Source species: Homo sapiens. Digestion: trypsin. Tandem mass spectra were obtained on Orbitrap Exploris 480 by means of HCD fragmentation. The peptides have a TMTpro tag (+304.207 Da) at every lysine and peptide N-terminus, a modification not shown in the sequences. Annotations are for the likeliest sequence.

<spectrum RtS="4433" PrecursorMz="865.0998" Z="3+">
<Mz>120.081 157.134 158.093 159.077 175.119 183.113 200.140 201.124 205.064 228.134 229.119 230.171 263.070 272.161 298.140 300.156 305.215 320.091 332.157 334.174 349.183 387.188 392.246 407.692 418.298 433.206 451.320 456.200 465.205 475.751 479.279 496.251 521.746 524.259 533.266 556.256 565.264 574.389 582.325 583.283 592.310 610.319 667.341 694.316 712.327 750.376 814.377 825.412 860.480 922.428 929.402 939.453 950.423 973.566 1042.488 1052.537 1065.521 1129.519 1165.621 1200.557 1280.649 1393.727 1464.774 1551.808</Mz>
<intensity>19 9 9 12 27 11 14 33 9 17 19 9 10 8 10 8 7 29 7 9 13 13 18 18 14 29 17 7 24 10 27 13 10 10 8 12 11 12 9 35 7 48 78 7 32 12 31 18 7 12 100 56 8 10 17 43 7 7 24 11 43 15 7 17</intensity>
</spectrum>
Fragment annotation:
175.119  y1 +R
349.183  y3 +SS
496.251  y4 +F
583.283  y5 +S
712.327  y6 +E
825.412  y7 +I
939.453  y8 +N
1052.537  y9 +I
1165.621  y10 +L
1280.649  y11 +D
1393.727  y12 +I
1464.774  y13 +A
1551.808  y14 +S
392.246  b1 +S
479.279  b2 +S
610.319  b3 +M
667.341  b4 +G
814.377  b5 +M(ox)
929.402  b6 +D
1042.488  b7 +I
1129.519  b8 +S
1200.557  b9 +A
158.093  y1-NH3
332.157  y3-NH3
694.316  y6-H2O
922.428  y8-NH3
592.310  b3-H2O
750.376  b5-CH4SO
1065.521  b8-CH4SO
582.325  a3
159.077  int(SA)
183.113  int(IS-H2O)
200.140  int(IN-CO)
201.124  int(IS)
205.064  int(GM(ox))
228.134  int(IN)
229.119  int(DI)
263.070  int(M(ox)D)
272.161  int(ISA)
300.156  int(AID)
320.091  int(GM(ox)D)
387.188  int(DISA)
120.081  F immonium
305.215  cleaved tag
Best candidate: SSMGM(ox)DISAIDLINIESFSSR
How sure: near certain, 99%
Modified residues: oxidation on M5; Calculated mass: 2592.2736 Da; Error: +1.5 ppm; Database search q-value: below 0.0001; Order not shown by the fragments: none